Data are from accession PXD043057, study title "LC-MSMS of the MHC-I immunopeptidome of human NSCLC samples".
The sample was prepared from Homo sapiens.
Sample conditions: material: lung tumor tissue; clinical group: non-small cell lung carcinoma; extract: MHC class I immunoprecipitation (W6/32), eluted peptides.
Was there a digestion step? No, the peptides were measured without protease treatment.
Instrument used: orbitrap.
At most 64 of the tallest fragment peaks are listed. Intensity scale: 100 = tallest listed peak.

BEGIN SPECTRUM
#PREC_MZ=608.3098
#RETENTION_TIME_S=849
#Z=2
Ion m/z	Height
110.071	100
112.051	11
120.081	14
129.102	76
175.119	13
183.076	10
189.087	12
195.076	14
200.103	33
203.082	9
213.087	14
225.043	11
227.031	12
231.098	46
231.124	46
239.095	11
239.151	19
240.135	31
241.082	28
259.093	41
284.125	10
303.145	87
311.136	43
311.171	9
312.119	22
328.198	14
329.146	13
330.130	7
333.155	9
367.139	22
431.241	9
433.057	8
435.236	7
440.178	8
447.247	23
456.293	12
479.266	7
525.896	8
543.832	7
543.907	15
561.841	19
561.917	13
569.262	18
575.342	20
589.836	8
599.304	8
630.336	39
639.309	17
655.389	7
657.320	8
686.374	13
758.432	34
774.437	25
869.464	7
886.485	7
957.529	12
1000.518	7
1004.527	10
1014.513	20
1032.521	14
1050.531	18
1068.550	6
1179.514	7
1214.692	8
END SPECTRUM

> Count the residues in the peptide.
Residues: 10.

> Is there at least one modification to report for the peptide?
Nope.

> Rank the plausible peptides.
EEAQKAQKHF
Confidence in the match: 0.99

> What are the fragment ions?
303.145: y2, 431.241: y3, 630.336: y5, 758.432: y6, 886.485: y7, 957.529: y8, 479.266: y8^2, 259.093: b2, 330.130: b3, 657.320: b6, 1050.531: b9, 869.464: y7-NH3, 435.236: y7-NH3^2, 1068.550: y9-H2O, 241.082: b2-H2O, 312.119: b3-H2O, 440.178: b4-H2O, 569.262: b5-NH3, 639.309: b6-H2O, 1032.521: b9-H2O, 231.098: a2, 599.304: precursor-H2O^2, 200.103: internal-AQ, 311.136: internal-EAQ-H2O, 328.198: internal-AQK, 329.146: internal-EAQ, 456.293: internal-KAQK, 110.071: immonium H, 120.081: immonium F

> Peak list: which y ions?
y2, y3, y5, y6, y7 and y8.

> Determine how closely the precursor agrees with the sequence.
m/z (calc) = 608.3095; error = +0.5 ppm.